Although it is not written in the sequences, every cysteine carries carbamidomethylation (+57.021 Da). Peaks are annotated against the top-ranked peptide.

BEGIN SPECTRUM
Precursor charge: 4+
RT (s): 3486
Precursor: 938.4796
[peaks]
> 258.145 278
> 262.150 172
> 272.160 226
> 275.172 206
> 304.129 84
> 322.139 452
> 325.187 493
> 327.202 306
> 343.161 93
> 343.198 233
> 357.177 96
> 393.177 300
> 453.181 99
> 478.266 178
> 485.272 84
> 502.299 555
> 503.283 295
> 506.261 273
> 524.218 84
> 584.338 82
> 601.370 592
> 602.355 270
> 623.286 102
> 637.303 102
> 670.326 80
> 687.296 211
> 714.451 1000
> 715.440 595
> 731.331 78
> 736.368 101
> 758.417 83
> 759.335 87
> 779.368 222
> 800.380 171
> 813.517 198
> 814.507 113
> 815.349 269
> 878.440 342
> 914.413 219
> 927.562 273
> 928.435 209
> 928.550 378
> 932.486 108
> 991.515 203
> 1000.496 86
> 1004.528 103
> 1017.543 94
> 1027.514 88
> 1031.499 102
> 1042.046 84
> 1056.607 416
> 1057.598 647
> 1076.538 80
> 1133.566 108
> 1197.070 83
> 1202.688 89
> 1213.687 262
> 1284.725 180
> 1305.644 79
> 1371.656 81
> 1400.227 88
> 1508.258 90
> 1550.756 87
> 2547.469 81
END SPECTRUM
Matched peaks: nothing assigned
Call: unknown
Observed mass: 3749.889 Da

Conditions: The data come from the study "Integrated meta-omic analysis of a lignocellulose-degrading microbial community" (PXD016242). Experimental condition: organism: SEM1b microbial consortium (Ruminiclostridium thermocellum, Coprothermobacter proteolyticus, Methanothermobacter thermautotrophicus and others); material: cells from culture; medium: spruce cellulose medium; time: 13 h. Enzyme: trypsin. Instrument and fragmentation method: Q Exactive, HCD.